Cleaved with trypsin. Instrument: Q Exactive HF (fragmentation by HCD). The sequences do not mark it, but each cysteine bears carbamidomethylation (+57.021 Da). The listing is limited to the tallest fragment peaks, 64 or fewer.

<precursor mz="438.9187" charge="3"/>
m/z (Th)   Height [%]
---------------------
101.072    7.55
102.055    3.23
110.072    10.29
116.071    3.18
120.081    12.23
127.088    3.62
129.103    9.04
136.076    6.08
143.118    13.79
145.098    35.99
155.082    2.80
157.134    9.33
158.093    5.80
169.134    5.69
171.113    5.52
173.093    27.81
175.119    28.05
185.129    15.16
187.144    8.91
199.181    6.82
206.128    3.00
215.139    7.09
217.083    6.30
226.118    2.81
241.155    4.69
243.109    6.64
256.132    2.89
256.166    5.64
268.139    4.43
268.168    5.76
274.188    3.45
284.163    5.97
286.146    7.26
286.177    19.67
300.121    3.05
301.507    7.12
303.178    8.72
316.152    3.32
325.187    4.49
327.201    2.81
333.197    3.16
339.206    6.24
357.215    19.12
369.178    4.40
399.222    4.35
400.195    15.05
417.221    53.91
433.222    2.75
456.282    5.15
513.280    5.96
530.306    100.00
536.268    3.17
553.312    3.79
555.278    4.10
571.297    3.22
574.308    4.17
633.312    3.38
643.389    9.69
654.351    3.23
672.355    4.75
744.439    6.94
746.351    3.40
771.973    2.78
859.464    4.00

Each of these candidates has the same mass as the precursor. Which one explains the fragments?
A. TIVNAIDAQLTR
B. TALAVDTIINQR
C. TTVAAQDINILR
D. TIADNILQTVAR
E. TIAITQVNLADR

Pick B, TALAVDTIINQR.

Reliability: 0.99
Ions assigned: 101.07 = imm(Q) | 143.12 = internal-AV-CO | 145.10 = a2 | 155.08 = b2-H2O | 157.13 = internal-AL-CO | 158.09 = y1-NH3 | 171.11 = internal-AV | 173.09 = b2 | 175.12 = y1 | 185.13 = internal-AL | 187.14 = internal-TI-CO | 215.14 = internal-TI | 217.08 = internal-DT | 243.11 = internal-NQ | 256.17 = internal-ALA | 268.17 = b3-H2O | 286.18 = b3 | 303.18 = y2 | 316.15 = internal-VDT | 339.21 = b4-H2O | 357.22 = b4 | 399.22 = internal-LAVD | 400.20 = y3-NH3 | 417.22 = y3 | 456.28 = b5 | 513.28 = y4-NH3 | 530.31 = y4 | 643.39 = y5 | 654.35 = b7-H2O | 672.36 = b7 | 744.44 = y6 | 859.46 = y7